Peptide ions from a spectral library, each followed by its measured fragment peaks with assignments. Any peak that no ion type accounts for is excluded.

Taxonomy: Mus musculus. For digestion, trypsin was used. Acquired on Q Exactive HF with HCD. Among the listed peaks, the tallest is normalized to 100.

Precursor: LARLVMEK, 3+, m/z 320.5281
```
> [101.11,4] <imm(K)>
> [102.06,18] <imm(E)>
> [104.05,24] <imm(M)>
> [112.09,5] <imm(R-NH3)>
> [129.10,57] <y1-H2O>
> [130.09,50] <y1-NH3>
> [147.11,60] <y1>
> [157.13,7] <a2>
> [258.14,21] <y2-H2O>
> [276.16,12] <y2>
> [313.23,4] <a3>
> [341.23,16] <b3>
> [388.23,5] <y6^2>
> [407.19,15] <y3>
> [414.75,5] <y7-H2O^2>
> [415.24,4] <y7-NH3^2>
> [423.75,100] <y7^2>
> [426.32,4] <a4>
> [440.30,29] <int ARLV>
> [454.31,8] <b4>
> [506.27,5] <y4>
> [553.38,5] <b5>
```
Certainty: 99%

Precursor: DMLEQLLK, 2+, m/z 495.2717
```
> [101.07,7] <imm(Q)>
> [102.06,7] <imm(E)>
> [104.05,11] <imm(M)>
> [129.10,30] <y1-H2O>
> [130.09,23] <y1-NH3>
> [147.11,36] <y1>
> [219.08,100] <a2>
> [247.07,31] <b2>
> [260.20,15] <y2>
> [371.19,26] <int LEQ>
> [373.28,10] <y3>
> [484.28,10] <int LEQL>
> [501.34,14] <y4>
> [630.38,34] <y5>
> [743.47,70] <y6>
```
Certainty: 99%

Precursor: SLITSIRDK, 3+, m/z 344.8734
```
> [129.10,12] <y1-H2O>
> [130.09,9] <y1-NH3>
> [147.11,14] <y1>
> [161.09,3] <int TS-CO>
> [173.13,100] <a2>
> [187.14,15] <int IT-CO>
> [189.09,1] <int TS>
> [197.13,3] <int IT-H2O>
> [199.18,7] <int LI-CO>
> [201.12,14] <b2>
> [215.14,9] <int IT>
> [227.17,1] <int LI>
> [309.68,5] <y5^2>
> [351.20,3] <y6-H2O^2>
> [351.70,1] <y6-NH3^2>
> [360.21,20] <y6^2>
> [407.75,1] <y7-H2O^2>
> [416.75,11] <y7^2>
> [418.24,2] <y3>
> [472.25,2] <int SIRD>
> [531.33,7] <y4>
> [600.35,2] <y5-H2O>
> [601.33,1] <y5-NH3>
> [618.36,42] <y5>
> [701.39,3] <y6-H2O>
> [702.38,3] <y6-NH3>
> [719.41,50] <y6>
```
Certainty: 99%

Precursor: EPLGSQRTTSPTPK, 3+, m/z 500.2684
```
> [101.07,5] <imm(Q)>
> [102.06,10] <a1>
> [129.10,47] <y1-H2O>
> [130.09,20] <y1-NH3>
> [147.11,35] <y1>
> [209.09,36] <b2-H2O>
> [226.15,21] <y2-H2O>
> [244.17,86] <y2>
> [508.28,14] <y9^2>
> [520.27,11] <b10-H2O^2>
> [551.80,21] <y10^2>
> [571.30,24] <y11-H2O^2>
> [580.31,100] <y11^2>
> [627.84,16] <y12-H2O^2>
> [636.85,38] <y12^2>
```
Certainty: 99%

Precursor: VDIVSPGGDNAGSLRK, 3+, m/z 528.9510
```
> [129.10,8] <y1-H2O>
> [130.09,3] <y1-NH3>
> [147.11,8] <y1>
> [155.08,3] <int PG>
> [157.10,9] <int SP-CO>
> [185.09,5] <int SP>
> [185.17,12] <int IV-CO>
> [187.11,18] <a2>
> [201.12,10] <int SL>
> [213.16,8] <int IV>
> [215.10,20] <b2>
> [229.12,10] <int DI>
> [242.11,1] <int SPG>
> [243.11,3] <int NAG>
> [300.19,7] <a3>
> [303.21,1] <y2>
> [327.13,6] <int PGGD>
> [328.19,20] <b3>
> [415.22,3] <int DIVS>
> [459.24,3] <y9^2>
> [487.76,8] <y10^2>
> [527.28,5] <y11-H2O^2>
> [536.28,100] <y11^2>
> [560.35,11] <y5>
> [570.79,6] <y12-H2O^2>
> [571.29,8] <y12-NH3^2>
> [579.80,64] <y12^2>
> [629.33,10] <y13^2>
> [685.87,2] <y14^2>
> [743.39,3] <y15^2>
> [743.89,5] <y15^2+i>
> [745.44,10] <y7>
> [860.46,3] <y8>
> [917.48,7] <y9>
> [974.50,18] <y10>
> [1071.56,17] <y11>
> [1158.59,8] <y12>
```
Certainty: 99%